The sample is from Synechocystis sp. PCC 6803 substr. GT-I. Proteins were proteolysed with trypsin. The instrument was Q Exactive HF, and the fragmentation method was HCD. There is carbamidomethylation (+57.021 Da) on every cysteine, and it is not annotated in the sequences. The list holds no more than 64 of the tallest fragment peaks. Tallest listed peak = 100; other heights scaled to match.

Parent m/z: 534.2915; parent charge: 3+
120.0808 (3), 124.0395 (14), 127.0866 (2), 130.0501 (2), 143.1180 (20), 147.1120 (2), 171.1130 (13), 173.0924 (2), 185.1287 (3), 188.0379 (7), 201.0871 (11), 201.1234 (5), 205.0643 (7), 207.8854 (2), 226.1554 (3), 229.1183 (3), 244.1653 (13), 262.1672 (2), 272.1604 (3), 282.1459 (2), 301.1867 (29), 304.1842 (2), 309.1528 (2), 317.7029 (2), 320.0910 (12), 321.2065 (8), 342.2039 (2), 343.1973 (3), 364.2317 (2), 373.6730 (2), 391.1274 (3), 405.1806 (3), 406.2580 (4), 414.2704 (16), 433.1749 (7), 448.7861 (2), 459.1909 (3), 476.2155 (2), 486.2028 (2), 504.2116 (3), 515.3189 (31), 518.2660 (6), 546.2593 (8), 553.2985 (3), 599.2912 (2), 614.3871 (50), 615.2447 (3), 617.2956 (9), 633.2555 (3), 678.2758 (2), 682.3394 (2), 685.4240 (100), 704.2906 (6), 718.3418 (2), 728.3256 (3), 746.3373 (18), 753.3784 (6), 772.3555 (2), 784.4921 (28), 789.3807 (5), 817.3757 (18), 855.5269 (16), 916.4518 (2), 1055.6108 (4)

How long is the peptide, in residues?
Length: 16 residues.

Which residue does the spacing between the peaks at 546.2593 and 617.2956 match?
Observed 71.0363, residue mass 71.0371, matched to alanine (A).

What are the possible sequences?
GM(ox)DILAEAVAVTLGPK (99%)

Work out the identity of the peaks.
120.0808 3 ?
124.0395 14 ?
127.0866 2 ?
130.0501 2 ?
143.1180 20 internal-AV-CO
147.1120 2 y1
171.1130 13 internal-AV
173.0924 2 internal-AE-CO
185.1287 3 internal-LA
188.0379 7 ?
201.0871 11 internal-AE
201.1234 5 internal-VT
205.0643 7 b2
207.8854 2 ?
226.1554 3 y2-H2O
229.1183 3 internal-DI
244.1653 13 y2
262.1672 2 ?
272.1604 3 internal-AVT
282.1459 2 ?
301.1867 29 y3
304.1842 2 ?
309.1528 2 ?
317.7029 2 ?
320.0910 12 b3
321.2065 8 ?
342.2039 2 internal-DIL
343.1973 3 ?
364.2317 2 ?
373.6730 2 ?
391.1274 3 ?
405.1806 3 a4
406.2580 4 ?
414.2704 16 y4
433.1749 7 b4
448.7861 2 ?
459.1909 3 ?
476.2155 2 ?
486.2028 2 ?
504.2116 3 ?
515.3189 31 y5
518.2660 6 a5
546.2593 8 b5
553.2985 3 b6-CH4SO
599.2912 2 b6-H2O
614.3871 50 y6
615.2447 3 ?
617.2956 9 b6
633.2555 3 ?
678.2758 2 ?
682.3394 2 b7-CH4SO
685.4240 100 y7
704.2906 6 ?
718.3418 2 a7
728.3256 3 b7-H2O
746.3373 18 b7
753.3784 6 b8-CH4SO
772.3555 2 ?
784.4921 28 y8
789.3807 5 a8
817.3757 18 b8
855.5269 16 y9
916.4518 2 b9
1055.6108 4 y11

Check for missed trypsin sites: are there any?
None present.

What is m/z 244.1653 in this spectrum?
The signal at m/z 244.1653 corresponds to y2, namely the last 2 residues (PK), charge 1+.

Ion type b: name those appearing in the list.
b2, b3, b4, b5, b6, b7, b8 and b9.

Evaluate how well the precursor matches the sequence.
Calculation gives m/z 534.2920, hence an error of -1.0 ppm.